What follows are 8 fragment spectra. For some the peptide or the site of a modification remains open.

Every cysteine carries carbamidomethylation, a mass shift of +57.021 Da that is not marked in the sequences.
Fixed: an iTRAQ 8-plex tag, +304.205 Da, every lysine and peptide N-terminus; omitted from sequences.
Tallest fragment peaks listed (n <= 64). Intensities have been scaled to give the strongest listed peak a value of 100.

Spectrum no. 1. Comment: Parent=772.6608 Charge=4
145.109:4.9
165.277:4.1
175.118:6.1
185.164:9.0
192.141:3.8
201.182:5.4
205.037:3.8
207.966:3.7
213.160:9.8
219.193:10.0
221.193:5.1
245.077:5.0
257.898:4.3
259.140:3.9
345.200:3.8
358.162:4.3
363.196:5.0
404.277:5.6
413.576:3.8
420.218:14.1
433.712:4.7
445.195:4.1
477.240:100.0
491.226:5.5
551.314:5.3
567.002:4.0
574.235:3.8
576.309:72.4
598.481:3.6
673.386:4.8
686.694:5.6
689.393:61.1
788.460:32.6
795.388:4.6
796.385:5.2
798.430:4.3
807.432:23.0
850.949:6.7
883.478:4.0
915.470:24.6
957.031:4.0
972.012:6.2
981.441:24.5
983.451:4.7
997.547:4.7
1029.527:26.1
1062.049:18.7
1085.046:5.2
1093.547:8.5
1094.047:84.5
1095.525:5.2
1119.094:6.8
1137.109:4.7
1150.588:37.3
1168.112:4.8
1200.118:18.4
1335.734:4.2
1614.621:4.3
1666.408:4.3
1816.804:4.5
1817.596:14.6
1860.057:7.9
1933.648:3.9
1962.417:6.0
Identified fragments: 175.12: y1+, 363.20: y3+, 420.22: y4+, 477.24: y5+, 576.31: y6+, 689.39: y7+, 345.20: y7++, 788.46: y8+, 997.55: y16++, 404.28: b1+, 551.31: b2+, 795.39: b4+, 981.44: b6+, 807.43: b9++, 850.95: b10++, 915.47: b11++, 972.01: b12++, 1029.53: b13++, 1094.05: b14++, 1150.59: b15++, 1200.12: b16++, 259.14: y2-NH3+, 798.43: b9-H2O++, 1085.05: b14-H2O++, 185.16: internal IV-CO, 213.16: internal IV, 245.08: internal ED, 358.16: internal EID, 445.20: internal SEID
Matches:
#1 VM[+15.9949]EDADLSKSEIDEIVLVGGSTR (very high)
Stretches of unproven order: E3-D4, A5-D6, S8-K9, S21-T22

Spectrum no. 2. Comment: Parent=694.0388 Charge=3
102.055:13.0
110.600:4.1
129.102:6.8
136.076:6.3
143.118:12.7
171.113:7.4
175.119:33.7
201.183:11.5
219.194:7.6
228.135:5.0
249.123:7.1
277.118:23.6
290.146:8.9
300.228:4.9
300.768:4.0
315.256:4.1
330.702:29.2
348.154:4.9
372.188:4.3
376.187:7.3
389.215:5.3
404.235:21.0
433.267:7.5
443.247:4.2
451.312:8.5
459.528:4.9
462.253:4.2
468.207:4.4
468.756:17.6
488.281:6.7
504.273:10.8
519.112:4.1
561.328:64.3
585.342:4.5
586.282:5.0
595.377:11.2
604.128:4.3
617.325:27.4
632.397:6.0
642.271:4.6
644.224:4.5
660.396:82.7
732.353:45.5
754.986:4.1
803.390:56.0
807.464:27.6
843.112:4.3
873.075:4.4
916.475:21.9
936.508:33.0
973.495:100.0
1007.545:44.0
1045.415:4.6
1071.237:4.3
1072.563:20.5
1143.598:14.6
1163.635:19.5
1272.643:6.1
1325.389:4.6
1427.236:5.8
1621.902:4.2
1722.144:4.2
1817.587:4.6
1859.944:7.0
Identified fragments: 175.12: y1+, 290.15: y2+, 389.22: y3+, 488.28: y4+, 617.33: y5+, 732.35: y6+, 803.39: y7+, 916.48: y8+, 973.50: y9+, 1072.56: y10+, 1143.60: y11+, 1272.64: y12+, 433.27: b2+, 561.33: b3+, 660.40: b4+, 807.46: b5+, 936.51: b6+, 1007.55: b7+, 1163.64: b9+, 372.19: y3-NH3+, 632.40: a4+, 143.12: internal AV-CO, 171.11: internal AV, 228.14: internal QV, 249.12: internal FE-CO, 277.12: internal FE, 348.15: internal FEA, 376.19: internal VFE, 102.06: immonium E
Matches:
#1 GAQVFEAVGLADEVVDR picked at isotope +1 (very high)
Stretches of unproven order: G1-A2

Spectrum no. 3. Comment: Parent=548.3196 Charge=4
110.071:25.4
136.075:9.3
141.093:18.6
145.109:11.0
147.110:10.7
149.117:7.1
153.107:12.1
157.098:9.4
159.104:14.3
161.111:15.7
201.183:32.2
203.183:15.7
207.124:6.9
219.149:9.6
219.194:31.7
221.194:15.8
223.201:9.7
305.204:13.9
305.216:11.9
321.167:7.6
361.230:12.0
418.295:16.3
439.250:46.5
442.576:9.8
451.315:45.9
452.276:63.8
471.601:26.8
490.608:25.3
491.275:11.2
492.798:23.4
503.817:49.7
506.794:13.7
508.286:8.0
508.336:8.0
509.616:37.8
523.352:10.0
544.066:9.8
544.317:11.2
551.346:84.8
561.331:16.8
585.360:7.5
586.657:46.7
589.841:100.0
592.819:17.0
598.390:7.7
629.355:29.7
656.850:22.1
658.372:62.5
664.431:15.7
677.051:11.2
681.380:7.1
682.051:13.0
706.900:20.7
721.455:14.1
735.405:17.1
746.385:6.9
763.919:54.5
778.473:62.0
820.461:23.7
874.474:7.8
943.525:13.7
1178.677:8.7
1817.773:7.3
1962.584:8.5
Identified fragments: 451.32: y1+, 503.82: y7++, 561.33: y8++, 1178.68: y9+, 589.84: y9++, 658.37: y10++, 439.25: y10+++, 706.90: y11++, 471.60: y11+++, 735.41: y12++, 490.61: y12+++, 509.62: y13+++, 820.46: y14++, 452.28: b1+, 551.35: b2+, 664.43: b3+, 721.46: b4+, 778.47: b5+, 506.79: b7++, 592.82: b9++, 656.85: b11++, 763.92: b13++, 523.35: a2+, 544.07: precursor-NH3++++, 110.07: immonium H, 305.22: tag ion, 544.32: precursor-NH3++++ isotope
Matches:
#1 FVIGGPHGDAGLTGRK (very high)
Stretches of unproven order: A10-G11, L12-T13, G14-R15

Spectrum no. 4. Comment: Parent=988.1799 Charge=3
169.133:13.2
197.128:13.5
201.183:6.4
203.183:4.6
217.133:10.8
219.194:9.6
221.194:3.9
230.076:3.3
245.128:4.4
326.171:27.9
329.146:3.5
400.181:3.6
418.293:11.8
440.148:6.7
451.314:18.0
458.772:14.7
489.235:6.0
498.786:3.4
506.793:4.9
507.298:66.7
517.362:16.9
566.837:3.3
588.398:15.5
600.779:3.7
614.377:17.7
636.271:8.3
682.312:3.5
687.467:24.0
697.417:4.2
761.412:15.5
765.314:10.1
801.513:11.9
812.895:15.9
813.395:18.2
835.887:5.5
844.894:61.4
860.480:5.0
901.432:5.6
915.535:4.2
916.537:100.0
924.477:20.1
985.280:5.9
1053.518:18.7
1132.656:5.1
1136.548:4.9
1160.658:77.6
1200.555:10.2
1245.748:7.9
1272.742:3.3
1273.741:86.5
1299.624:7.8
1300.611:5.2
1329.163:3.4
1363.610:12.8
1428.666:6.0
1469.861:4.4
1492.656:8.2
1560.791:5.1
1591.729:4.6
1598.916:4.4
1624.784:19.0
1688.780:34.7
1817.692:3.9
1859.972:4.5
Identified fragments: 451.31: y1+, 614.38: y2+, 761.41: y3+, 924.48: y4+, 1053.52: y5+, 1200.56: y6+, 600.78: y6++, 1363.61: y7+, 682.31: y7++, 1492.66: y8+, 1591.73: y9+, 1688.78: y10+, 844.89: y10++, 901.43: y11++, 418.29: b1+, 517.36: b2+, 588.40: b3+, 687.47: b4+, 801.51: b5+, 916.54: b6+, 1160.66: b8+, 1273.74: b9+, 1469.86: b11+, 1598.92: b12+, 697.42: y3-CH4SO+, 860.48: y4-CH4SO+, 1136.55: y6-CH4SO+, 1299.62: y7-CH4SO+, 1428.67: y8-CH4SO+, 1624.78: y10-CH4SO+, 812.90: y10-CH4SO++, 835.89: y10-H2O++, 1132.66: a8+, 1245.75: a9+, 169.13: internal PV-CO, 197.13: internal PV, 217.13: internal PF-CO, 230.08: internal ND, 245.13: internal PF, 326.17: internal PVE, 329.15: internal VND, 400.18: internal AVND, 440.15: internal EYM[+15.9949], 489.24: internal PVEY, 636.27: internal PVEYM[+15.9949], 765.31: internal PVEYM[+15.9949]E, 813.40: y10-CH4SO++ isotope, 1300.61: y7-CH4SO+ isotope
Matches:
#1 IVAVNDPFIPVEYM[+15.9949]EYM[+15.9949]YK picked at isotope +1 (very high)
Stretches of unproven order: P7-F8

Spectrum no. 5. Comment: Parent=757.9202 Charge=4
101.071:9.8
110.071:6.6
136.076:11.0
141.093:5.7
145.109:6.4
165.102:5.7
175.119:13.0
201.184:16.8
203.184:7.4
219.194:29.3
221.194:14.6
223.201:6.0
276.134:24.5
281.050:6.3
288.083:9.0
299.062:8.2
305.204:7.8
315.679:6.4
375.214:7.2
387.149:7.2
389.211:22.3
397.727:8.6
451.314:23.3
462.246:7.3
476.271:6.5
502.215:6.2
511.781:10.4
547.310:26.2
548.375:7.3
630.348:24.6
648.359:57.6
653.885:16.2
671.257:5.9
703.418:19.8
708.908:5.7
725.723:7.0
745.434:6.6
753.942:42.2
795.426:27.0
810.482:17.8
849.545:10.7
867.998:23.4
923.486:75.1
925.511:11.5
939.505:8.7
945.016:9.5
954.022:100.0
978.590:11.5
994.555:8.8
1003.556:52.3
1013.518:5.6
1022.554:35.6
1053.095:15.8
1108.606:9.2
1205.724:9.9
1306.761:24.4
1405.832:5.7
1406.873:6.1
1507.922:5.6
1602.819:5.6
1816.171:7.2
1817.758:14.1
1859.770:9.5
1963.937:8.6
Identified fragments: 175.12: y1+, 849.55: y4+, 978.59: y5+, 1205.72: y7+, 1306.76: y8+, 653.89: y8++, 1405.83: y9+, 703.42: y9++, 753.94: y10++, 810.48: y11++, 868.00: y12++, 925.51: y13++, 954.02: y14++, 1003.56: y15++, 1053.10: y16++, 547.31: b3+, 648.36: b4+, 795.43: b5+, 923.49: b6+, 1022.55: b7+, 745.43: y10-NH3++, 945.02: y14-H2O++, 994.56: y15-H2O++, 1108.61: y17-NH3++, 630.35: b4-H2O+, 276.13: internal FQ, 288.08: internal GDD, 387.15: internal VGDD, 101.07: immonium Q
Matches:
#1 NGATFQVVGDDLTVTNIEKIER picked at isotope +1 (very high)
Stretches of unproven order: N1-A3, N16-I17, K19-E21

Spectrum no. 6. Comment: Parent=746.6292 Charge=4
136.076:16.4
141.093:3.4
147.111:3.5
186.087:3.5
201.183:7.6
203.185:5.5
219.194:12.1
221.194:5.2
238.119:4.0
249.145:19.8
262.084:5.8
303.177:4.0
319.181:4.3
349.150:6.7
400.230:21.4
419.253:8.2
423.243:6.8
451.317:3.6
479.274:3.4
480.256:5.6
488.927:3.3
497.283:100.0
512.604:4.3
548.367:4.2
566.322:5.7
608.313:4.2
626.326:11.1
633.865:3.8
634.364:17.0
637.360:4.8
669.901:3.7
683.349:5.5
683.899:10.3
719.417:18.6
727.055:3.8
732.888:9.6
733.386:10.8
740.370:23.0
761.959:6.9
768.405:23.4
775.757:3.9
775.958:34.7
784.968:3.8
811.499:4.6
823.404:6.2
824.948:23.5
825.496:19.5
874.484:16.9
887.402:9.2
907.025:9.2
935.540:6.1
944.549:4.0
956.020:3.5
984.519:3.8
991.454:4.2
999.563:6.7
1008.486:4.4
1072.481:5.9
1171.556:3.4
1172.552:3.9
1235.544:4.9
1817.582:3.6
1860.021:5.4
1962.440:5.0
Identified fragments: 303.18: y3+, 400.23: y4+, 497.28: y5+, 249.15: y5++, 626.33: y6+, 740.37: y7+, 887.40: y8+, 1072.48: y10+, 1235.54: y11+, 419.25: b1+, 566.32: b2+, 637.36: b3+, 683.35: b6++, 732.89: b7++, 768.41: b8++, 824.95: b9++, 874.48: b10++, 956.02: b11++, 984.52: b12++, 480.26: y5-NH3+, 608.31: y6-H2O+, 823.40: y8-CH4SO+, 1008.49: y10-CH4SO+, 1171.56: y11-CH4SO+, 634.36: b6-H3PO4++, 683.90: b7-H3PO4++, 719.42: b8-H3PO4++, 775.96: b9-H3PO4++, 825.50: b10-H3PO4++, 907.03: b11-H3PO4++, 935.54: b12-H3PO4++, 999.56: b13-H3PO4++, 186.09: internal GQ, 262.08: internal M[+15.9949]N, 349.15: internal YGQ, 136.08: immonium Y, 733.39: b7++ isotope, 1172.55: y11-CH4SO+ isotope
Matches:
#1 NFAES[+79.9663]KVALVYGQM[+15.9949]NEPPGAR picked at isotope +1 (very high)
Stretches of unproven order: E4-K6, G19-R21

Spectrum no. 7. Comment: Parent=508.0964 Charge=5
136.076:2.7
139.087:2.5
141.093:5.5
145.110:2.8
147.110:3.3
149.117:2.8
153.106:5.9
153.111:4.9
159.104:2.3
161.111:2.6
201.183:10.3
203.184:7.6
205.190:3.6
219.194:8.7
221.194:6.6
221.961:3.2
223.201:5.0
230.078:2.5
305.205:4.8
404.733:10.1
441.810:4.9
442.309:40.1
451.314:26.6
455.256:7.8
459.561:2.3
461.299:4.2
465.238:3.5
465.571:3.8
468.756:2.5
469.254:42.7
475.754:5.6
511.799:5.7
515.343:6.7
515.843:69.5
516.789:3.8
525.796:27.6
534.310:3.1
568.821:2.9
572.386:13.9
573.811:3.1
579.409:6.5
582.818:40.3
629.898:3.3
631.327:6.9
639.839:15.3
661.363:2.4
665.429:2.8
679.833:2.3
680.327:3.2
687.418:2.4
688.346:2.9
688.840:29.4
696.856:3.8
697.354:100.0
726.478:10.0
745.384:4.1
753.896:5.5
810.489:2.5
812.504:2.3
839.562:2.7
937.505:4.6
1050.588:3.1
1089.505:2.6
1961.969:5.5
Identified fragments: 451.31: y1+, 442.31: y2++, 515.84: y3++, 572.39: y4++, 629.90: y5++, 404.73: b4++, 937.51: b5+, 469.25: b5++, 1050.59: b6+, 525.80: b6++, 582.82: b7++, 639.84: b8++, 697.35: b9++, 753.90: b10++, 516.79: b6-H2O++, 573.81: b7-H2O++, 631.33: b8-NH3++, 688.35: b9-H2O++, 688.84: b9-NH3++, 745.38: b10-NH3++, 230.08: internal ND
Matches:
#1 ARFEELNNDLFKK (very high)
Stretches of unproven order: A1-E4

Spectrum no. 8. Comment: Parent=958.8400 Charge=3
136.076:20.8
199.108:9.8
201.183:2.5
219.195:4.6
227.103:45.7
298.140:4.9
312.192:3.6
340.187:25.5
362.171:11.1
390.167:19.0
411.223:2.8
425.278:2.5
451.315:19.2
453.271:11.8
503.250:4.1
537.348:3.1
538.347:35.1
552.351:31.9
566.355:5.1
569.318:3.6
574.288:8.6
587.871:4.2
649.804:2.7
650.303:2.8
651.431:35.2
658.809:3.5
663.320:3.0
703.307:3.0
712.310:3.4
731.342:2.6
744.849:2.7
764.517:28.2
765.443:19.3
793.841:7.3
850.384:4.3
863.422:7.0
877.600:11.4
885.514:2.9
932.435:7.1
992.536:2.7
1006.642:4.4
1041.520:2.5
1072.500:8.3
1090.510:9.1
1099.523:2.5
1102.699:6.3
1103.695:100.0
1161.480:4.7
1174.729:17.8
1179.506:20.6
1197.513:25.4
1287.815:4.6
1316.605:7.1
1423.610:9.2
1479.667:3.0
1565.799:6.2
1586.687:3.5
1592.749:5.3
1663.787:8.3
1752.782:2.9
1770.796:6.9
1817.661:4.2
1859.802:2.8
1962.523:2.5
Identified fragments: 451.32: y1+, 538.35: y2+, 651.43: y3+, 764.52: y4+, 877.60: y5+, 1006.64: y6+, 1103.70: y7+, 552.35: y7++, 1174.73: y8+, 587.87: y8++, 1287.82: y9+, 569.32: b2+, 863.42: b4+, 1423.61: b9+, 1586.69: b10+, 1770.80: b12+, 765.44: b4-H3PO4+, 1752.78: b12-H2O+, 199.11: internal PE-CO, 227.10: internal PE, 298.14: internal APE, 340.19: internal PEI, 411.22: internal LAPE, 453.27: internal PEII, 566.36: internal PEIIL, 136.08: immonium Y
Matches:
#1 TYT[+79.9663]LCGTP[+15.9949]EYLAPEIILSK picked at isotope +1 (low)
#2 TYTLCGT[+79.9663]P[+15.9949]EYLAPEIILSK picked at isotope +1 (very low)
#3 T[+79.9663]YTLCGTP[+15.9949]EYLAPEIILSK picked at isotope +1 (very low)
The doubt is over which residue is modified.

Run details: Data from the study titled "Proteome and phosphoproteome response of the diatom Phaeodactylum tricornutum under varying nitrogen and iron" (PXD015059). The biological material was derived from Phaeodactylum tricornutum. Acquired on LTQ Orbitrap Velos.